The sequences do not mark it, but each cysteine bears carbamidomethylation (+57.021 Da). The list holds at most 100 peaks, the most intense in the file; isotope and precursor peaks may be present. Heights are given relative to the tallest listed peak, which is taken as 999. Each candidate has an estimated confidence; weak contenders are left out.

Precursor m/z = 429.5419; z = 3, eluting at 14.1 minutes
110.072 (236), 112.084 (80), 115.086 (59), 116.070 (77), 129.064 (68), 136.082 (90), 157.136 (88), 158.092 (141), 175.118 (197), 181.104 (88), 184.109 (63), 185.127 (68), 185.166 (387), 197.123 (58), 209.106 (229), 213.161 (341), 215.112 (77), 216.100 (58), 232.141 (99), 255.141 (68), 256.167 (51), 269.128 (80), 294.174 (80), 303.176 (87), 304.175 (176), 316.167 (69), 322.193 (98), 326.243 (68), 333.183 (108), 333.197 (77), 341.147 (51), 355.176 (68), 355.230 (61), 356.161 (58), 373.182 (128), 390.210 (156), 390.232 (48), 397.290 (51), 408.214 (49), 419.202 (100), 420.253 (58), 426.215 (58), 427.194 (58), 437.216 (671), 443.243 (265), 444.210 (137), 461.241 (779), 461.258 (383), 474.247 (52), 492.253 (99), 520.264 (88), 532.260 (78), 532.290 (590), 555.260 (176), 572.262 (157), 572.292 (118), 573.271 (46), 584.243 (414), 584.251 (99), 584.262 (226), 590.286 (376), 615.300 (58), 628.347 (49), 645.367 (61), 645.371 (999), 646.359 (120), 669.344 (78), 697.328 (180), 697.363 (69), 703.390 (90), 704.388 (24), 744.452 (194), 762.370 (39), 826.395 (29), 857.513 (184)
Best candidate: HALDM[Oxidation]LEQTGR (confident, 99%)
Calculated monoisotopic mass: 1285.6085 Da
Precursor mass error: -3.6 ppm
Intensity explained: 36%
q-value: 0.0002
Fragment assignments: 175.12 -> y1, 232.14 -> y2, 333.18 -> y3, 461.24 -> y4, 590.29 -> y5, 209.11 -> b2, 322.19 -> b3, 437.22 -> b4, 584.25 -> b5, 697.33 -> b6, 158.09 -> y1-NH3, 215.11 -> y2-NH3, 316.17 -> y3-NH3, 443.24 -> y4-H2O, 444.21 -> y4-NH3, 304.18 -> b3-H2O, 419.20 -> b4-H2O, 181.10 -> a2, 110.07 -> immonium H

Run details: Recorded for this sample: organism: Mycobacterium bovis BCG; medium: Sauton medium; extract: SDS-PAGE gel band, in-gel trypsin digest. Digestion enzyme: trypsin. The mass spectrometer was TripleTOF 5600.